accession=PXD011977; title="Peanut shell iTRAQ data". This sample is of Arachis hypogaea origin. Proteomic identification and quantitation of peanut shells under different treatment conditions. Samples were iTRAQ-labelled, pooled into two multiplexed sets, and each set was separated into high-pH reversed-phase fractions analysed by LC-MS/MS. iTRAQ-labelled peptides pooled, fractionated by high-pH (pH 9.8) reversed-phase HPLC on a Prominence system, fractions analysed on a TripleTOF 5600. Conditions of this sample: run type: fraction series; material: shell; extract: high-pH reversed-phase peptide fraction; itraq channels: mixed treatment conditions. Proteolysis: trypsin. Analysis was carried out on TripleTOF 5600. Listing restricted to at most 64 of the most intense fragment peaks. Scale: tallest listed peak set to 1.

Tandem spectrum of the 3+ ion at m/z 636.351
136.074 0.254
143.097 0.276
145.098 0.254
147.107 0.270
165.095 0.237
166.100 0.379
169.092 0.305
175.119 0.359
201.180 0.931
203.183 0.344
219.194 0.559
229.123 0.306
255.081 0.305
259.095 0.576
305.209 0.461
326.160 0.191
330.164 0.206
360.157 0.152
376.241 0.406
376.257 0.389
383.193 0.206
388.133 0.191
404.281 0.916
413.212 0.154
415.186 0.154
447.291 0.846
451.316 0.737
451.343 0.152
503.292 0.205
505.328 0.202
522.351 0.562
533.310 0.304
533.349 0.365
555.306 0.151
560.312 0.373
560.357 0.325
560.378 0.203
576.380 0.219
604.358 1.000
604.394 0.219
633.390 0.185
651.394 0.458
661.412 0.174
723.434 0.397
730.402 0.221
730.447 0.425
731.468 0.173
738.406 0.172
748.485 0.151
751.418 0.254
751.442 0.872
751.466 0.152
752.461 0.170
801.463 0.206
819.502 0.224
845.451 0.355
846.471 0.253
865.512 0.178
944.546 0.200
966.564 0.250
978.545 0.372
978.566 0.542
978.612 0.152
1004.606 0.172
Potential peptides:
- (itraq8)-VEAFLNMFEAK(itraq8) | 0.99
PTMs: an iTRAQ 8-plex tag on the N-terminus and an iTRAQ 8-plex tag on K11
Formula: C74[13C]14H139N19[15N]2O23S
Monoisotopic mass: 1906.0484 Da
Backbone bonds with an ion: 7 of 10
Neutral mass: 1906.031 Da
Order not fixed by the main ion series: E2-A3, L5-N6, M7-F8
What each peak is:
mz,ion
305.21,whole tag
404.28,b_1
451.32,y_1
505.33,a_2
522.35,y_2
604.36,b_3
633.39,y_3-H2O
651.39,y_3
723.43,a_4
751.42,b_4
978.57,b_6